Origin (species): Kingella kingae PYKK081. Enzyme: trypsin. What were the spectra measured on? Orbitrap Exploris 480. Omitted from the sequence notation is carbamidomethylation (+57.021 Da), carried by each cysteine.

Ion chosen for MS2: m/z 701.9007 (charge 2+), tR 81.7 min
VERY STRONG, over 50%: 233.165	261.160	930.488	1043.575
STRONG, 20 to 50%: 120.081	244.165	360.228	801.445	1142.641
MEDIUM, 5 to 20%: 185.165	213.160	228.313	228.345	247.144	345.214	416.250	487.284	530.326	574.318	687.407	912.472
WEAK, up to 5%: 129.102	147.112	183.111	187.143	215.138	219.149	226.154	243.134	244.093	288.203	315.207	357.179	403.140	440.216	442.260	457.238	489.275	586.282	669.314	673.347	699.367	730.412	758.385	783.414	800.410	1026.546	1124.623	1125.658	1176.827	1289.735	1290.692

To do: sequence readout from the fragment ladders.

Precursor neutral mass is 1401.787 Da (m/z 701.9007, charge state 2+).

Starting from water plus a proton (19.018), the y series reads from the C-terminus:
y1 147.112: +128.094 = K
y2 244.165: +97.053 = P
y3 345.214: +101.049 = T
y4 416.250: +71.036 = A
y5 487.284: +71.034 = A
y6 574.318: +87.034 = S
y7 687.407: +113.089 = L/I
y8 801.445: +114.038 = N
y9 930.488: +129.043 = E
y10 1043.575: +113.087 = L/I
y11 1142.641: +99.066 = V
From the last y ion to the intact peptide (MH+): 260.15 = possibly F + L/I (order not shown)

Here is the b series, read from the N-terminus and starting from a proton (1.007):
b2 261.160: +260.153 = possibly F + L/I (order not shown)
b3 360.228: +99.068 = V

Result: [gap 260.153]VLENLSAATPK, incomplete where a mass is shown. Each L may be isoleucine.

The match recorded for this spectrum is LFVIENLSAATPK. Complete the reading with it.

260.153 Da is LF, whose residues add up to 260.152.
The whole peptide comes to 1401.787 Da, against 1401.787 measured.

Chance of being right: 0.99
Peak annotations:
- Imm-F, 120.081
- y1-H2O, 129.102
- y1, 147.112
- internal-VI-CO, 185.165
- internal-VI, 213.160
- internal-IE-CO, 215.138
- internal-FV-CO, 219.149
- y2-H2O, 226.154
- a2, 233.165
- internal-IE, 243.134
- internal-EN, 244.093
- y2, 244.165
- internal-FV, 247.144
- b2, 261.160
- y3, 345.214
- internal-IEN, 357.179
- b3, 360.228
- y4, 416.250
- y9-NH3++, 457.238
- y5, 487.284
- y6, 574.318
- y7, 687.407
- b6-NH3, 699.367
- y8, 801.445
- y9-H2O, 912.472
- y9, 930.488
- y10-NH3, 1026.546
- y10, 1043.575
- y11-H2O, 1124.623
- y11, 1142.641